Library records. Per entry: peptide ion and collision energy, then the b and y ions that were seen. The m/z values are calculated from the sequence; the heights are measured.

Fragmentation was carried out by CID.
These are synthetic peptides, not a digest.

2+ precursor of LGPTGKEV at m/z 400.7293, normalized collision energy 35
171.1128 40 b(2)
315.6765 999 y(6)^2
342.1898 20 b(7)^2
344.1872 30 y(7)^2
369.2133 20 b(4)
432.2453 50 y(4)
533.2930 30 y(5)
554.3297 20 b(6)
630.3457 100 y(6)
683.3723 50 b(7)
687.3672 70 y(7)

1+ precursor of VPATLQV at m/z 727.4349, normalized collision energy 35
246.1448 40 y(2)
268.1656 30 b(3)
359.2289 20 y(3)
369.2133 130 b(4)
460.2766 60 y(4)
482.2973 529 b(5)
531.3137 20 y(5)
610.3559 999 b(6)
628.3665 320 y(6)

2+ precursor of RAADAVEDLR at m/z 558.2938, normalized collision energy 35
175.1190 40 y(1)
228.1455 20 b(2)
288.2030 829 y(2)
403.2299 20 y(3)
414.2096 210 b(4)
444.7247 60 y(8)^2
584.3151 10 b(6)
702.3781 160 y(6)
713.3577 40 b(7)
828.3846 999 b(8)
941.4687 20 b(9)
959.4792 20 y(9)

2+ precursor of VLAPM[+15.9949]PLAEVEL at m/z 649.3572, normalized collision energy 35
213.1598 15 b(2)
261.1445 123 y(2)
284.1969 184 b(3)
360.2129 200 y(3)
489.2555 492 y(4)
528.2850 722 b(5)
560.2926 123 y(5)
625.3378 46 b(6)
738.4219 354 b(7)
770.4294 554 y(7)
809.4590 999 b(8)
938.5016 292 b(9)
1014.5176 169 y(9)
1037.5699 600 b(10)
1166.6125 61 b(11)

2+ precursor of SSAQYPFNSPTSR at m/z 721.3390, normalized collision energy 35
363.1987 20 y(3)
374.1670 50 b(4)
453.2274 20 y(8)^2
460.2514 90 y(4)
534.7591 40 y(9)^2
537.2303 250 b(5)
547.2834 100 y(5)
598.7884 60 y(10)^2
634.2831 60 b(6)
661.3264 40 y(6)
781.3515 20 b(7)
808.3948 30 y(7)
895.3945 40 b(8)
905.4476 999 y(8)
982.4265 40 b(9)
1068.5109 230 y(9)
1196.5695 10 y(10)